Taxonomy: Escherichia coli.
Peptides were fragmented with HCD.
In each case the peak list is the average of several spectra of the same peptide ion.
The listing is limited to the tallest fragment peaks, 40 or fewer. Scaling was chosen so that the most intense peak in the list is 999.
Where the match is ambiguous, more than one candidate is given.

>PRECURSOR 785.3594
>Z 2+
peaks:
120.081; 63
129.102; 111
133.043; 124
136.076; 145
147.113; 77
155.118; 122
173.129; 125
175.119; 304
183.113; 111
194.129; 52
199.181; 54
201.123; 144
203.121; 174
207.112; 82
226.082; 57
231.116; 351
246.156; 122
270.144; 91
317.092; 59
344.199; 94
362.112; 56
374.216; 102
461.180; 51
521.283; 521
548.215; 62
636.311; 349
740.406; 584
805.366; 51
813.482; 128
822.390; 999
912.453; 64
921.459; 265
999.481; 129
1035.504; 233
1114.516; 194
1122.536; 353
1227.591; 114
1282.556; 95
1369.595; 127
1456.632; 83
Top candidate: ISSC[Carbamidomethyl]SNVWDFQAR
Chance of being right: 99%
Other contenders: none
Mods: carbamidomethylation on C4
Formula: C67H100N20O22S
Matched intensity: 62%
Bond coverage: 12 of 12
Source protein: Serine--tRNA ligase (serS, P0A8L1)
Residues: 356-368
Stretches of unproven order: none
Explained peaks:
* 120.081 = imm F
* 133.043 = imm C(cam)
* 173.129 = a2
* 175.119 = y1
* 183.113 = b2-H2O
* 201.123 = b2
* 246.156 = y2
* 270.144 = b3-H2O
* 362.112 = internal C[Carbamidomethyl]SN
* 374.216 = y3
* 461.180 = internal C[Carbamidomethyl]SNV
* 521.283 = y4
* 636.311 = y5
* 805.366 = y6-NH3
* 822.390 = y6
* 921.459 = y7
* 1035.504 = y8
* 1122.536 = y9
* 1282.556 = y10
* 1369.595 = y11
* 1456.632 = y12